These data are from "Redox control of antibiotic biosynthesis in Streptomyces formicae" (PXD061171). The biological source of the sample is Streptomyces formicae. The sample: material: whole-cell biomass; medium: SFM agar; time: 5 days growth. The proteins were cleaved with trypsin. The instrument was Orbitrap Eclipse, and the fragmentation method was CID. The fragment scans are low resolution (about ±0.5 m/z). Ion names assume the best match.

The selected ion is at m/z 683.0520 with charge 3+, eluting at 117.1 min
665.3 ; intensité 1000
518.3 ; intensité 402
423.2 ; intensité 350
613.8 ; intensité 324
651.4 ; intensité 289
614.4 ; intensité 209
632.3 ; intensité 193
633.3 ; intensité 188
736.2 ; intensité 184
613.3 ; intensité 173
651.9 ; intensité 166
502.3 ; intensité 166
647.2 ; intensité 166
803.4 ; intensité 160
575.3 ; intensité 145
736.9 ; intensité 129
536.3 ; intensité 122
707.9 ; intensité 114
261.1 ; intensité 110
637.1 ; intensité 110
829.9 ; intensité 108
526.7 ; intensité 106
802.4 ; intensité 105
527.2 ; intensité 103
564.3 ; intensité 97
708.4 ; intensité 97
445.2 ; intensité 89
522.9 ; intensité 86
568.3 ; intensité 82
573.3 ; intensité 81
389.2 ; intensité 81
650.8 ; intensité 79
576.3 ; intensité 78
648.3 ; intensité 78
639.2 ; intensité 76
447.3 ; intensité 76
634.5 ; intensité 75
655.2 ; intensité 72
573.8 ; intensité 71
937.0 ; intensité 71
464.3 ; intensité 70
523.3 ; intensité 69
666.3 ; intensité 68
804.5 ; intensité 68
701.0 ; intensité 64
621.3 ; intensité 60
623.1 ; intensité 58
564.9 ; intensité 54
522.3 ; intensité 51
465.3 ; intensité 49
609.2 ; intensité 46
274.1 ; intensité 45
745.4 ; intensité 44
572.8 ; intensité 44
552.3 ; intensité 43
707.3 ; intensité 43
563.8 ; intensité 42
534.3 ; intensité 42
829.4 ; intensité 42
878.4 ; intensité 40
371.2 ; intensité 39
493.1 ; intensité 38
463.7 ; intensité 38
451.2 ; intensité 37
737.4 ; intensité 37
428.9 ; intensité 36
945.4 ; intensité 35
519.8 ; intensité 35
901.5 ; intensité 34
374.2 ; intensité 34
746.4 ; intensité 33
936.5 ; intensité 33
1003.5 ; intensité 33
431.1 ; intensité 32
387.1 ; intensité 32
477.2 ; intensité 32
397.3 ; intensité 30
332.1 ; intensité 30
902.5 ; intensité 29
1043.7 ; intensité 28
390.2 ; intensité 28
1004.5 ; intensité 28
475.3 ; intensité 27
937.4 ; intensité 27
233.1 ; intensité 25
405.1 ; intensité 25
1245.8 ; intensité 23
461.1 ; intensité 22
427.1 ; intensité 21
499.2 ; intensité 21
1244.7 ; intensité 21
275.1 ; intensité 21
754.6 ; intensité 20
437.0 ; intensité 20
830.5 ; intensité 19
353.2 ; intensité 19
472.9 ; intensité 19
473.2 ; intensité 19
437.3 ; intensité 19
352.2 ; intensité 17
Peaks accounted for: 464.3 (y4), 523.3 (y11²⁺), 445.2 (b6²⁺), 502.3 (b7²⁺), 651.4 (b11²⁺), 707.9 (b12²⁺), 736.2 (b13²⁺), 901.5 (b16²⁺), 937.0 (b17²⁺), 573.3 (b3-H2O), 613.3 (b10-H2O²⁺)
Candidate peptides:
#1 (+304.21)-AQSARALPGSGLGLAM(+15.99)AR (98%)
Calculated monoisotopic mass: 2046.1329 Da
Explained intensity: 16%
Bond coverage: 8 of 17
Protein match: histidine kinase (J4032_07410, A0ABY3WGT8)
Location: 415-432
Observed mass: 2046.134 Da